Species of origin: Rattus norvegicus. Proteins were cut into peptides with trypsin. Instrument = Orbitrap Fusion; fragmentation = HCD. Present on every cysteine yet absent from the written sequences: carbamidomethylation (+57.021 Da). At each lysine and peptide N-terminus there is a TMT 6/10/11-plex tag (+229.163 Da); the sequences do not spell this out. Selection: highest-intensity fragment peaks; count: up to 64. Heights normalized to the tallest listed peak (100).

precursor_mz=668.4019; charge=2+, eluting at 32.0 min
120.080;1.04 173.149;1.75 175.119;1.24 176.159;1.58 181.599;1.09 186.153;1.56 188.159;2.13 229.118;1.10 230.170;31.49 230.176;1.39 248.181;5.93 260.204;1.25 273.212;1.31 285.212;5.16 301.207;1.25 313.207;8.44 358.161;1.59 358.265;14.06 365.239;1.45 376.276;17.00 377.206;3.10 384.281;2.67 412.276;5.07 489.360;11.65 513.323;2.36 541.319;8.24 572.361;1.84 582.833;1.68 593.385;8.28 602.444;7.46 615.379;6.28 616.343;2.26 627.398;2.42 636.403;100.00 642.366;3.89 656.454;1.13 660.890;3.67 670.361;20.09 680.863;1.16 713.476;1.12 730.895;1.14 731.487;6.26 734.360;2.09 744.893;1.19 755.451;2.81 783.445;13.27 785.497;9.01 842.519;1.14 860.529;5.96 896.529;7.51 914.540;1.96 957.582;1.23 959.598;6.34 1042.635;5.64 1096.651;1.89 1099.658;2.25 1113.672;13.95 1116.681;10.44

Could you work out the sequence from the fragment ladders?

Precursor record: m/z 668.4019 | charge 2+ | neutral mass 1334.789 Da.

Beginning at water plus a proton (19.018), read the y ions from the C-terminus:
y1 376.276: +357.258 = K(+229.16)
y2 489.360: +113.084 = L/I
y3 602.444: +113.084 = L/I
y4 731.487: +129.043 = E
y5 860.529: +129.042 = E
y6 959.598: +99.069 = V
Spacing between the final y ion and MH+: 376.20 = M(+15.99) with the terminal +229.16

From a start of one proton (1.007), the b ions read from the N-terminal end:
b1 377.206: +376.199 = M(+15.99) with the terminal +229.16
b? 734.360: +357.154 = a stretch of undetermined residues
Delta (MH+ - H2O - last b): 583.43 = a stretch of undetermined residues

Match: M(+15.99)VEEILK, calculated mass 1334.789 Da. The steps do not tell L from I, so the letters chosen there are not shown by the ladders.

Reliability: 99%
Marked peaks:
ion	m/z
intact tag	230.170
y1-H2O	358.265
y1	376.276
b1	377.206
b2-CH4SO	412.276
y2	489.360
b3-CH4SO	541.319
y3	602.444
prec-CH4SO^2	636.403
b4-CH4SO	670.361
y4-H2O	713.476
y4	731.487
b4	734.360
b5-CH4SO	783.445
y5-H2O	842.519
y5	860.529
b6-CH4SO	896.529
y6	959.598